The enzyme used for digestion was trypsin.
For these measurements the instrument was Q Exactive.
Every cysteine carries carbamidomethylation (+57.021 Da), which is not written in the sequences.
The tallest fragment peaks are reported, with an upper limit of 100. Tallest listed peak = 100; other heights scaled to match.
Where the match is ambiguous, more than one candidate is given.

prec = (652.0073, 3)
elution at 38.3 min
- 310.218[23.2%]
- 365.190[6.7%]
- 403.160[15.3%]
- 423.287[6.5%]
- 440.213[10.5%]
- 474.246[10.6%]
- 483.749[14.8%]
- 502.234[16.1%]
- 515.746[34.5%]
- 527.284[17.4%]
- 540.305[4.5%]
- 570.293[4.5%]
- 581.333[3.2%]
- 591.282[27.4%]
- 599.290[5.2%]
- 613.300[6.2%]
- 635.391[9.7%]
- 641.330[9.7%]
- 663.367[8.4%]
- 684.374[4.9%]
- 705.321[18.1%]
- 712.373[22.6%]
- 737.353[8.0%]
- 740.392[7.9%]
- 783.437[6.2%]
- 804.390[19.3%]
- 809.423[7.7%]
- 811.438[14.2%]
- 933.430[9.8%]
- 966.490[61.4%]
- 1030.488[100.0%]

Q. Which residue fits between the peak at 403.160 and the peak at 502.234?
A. Here the gap is 99.074, a match for valine (V) with its residue mass of 99.068.

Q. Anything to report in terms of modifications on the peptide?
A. Yes, it bears oxidation on M17.

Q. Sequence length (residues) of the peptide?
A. It has 18 residues.

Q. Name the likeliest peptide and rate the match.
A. MVDGVPLVIPEVNPEAM[Oxidation]K
Posterior probability: 0.99

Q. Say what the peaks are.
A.
365.190 → y3
591.282 → y5
705.321 → y6
804.390 → y7
933.430 → y8
1030.488 → y9
515.746 → y9++
403.160 → b4
502.234 → b5
599.290 → b6
712.373 → b7
811.438 → b8
527.284 → y5-CH4SO
641.330 → y6-CH4SO
740.392 → y7-CH4SO
966.490 → y9-CH4SO
483.749 → y9-CH4SO++
613.300 → y11-NH3++
684.374 → a7
440.213 → int PEVN

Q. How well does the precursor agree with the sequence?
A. Referenced to the computed m/z of 652.0057, the error is +2.5 ppm.

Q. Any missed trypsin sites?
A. No.

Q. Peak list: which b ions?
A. b4, b5, b6, b7 and b8.